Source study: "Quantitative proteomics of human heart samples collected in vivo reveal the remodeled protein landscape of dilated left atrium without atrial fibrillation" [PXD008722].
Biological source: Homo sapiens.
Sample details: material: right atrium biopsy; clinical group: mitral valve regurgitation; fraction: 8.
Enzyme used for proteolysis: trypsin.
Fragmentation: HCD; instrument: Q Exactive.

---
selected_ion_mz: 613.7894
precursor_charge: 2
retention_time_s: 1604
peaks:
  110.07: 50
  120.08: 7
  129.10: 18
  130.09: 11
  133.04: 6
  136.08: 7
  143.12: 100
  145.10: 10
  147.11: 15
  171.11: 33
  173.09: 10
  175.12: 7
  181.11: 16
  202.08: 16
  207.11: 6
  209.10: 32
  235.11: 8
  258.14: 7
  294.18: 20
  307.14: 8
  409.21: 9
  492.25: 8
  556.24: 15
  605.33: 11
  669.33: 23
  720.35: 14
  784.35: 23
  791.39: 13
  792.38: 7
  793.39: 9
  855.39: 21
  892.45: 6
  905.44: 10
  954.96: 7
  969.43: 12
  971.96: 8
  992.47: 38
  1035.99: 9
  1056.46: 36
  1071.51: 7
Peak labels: 120.08 [imm(F)]; 129.10 [y1-H2O]; 130.09 [y1-NH3]; 143.12 [a2]; 147.11 [y1]; 171.11 [b2]; 202.08 [SN internal]; 258.14 [b3]; 294.18 [y2]; 409.21 [y3]; 492.25 [y4-CH4SO]; 556.24 [y4]; 605.33 [y5-CH4SO]; 669.33 [y5]; 720.35 [y6-CH4SO]; 784.35 [y6]; 791.39 [y7-CH4SO]; 855.39 [y7]; 905.44 [y8-CH4SO]; 969.43 [y8]; 992.47 [y9-CH4SO]; 1056.46 [y9]
Putative peptide: AVSNADLM[Oxidation]DFK
Reliability: 0.99
Modifications: oxidation on M8; Species: Homo sapiens; Measured neutral mass: 1225.564 Da; Termini: one end was not made by the enzyme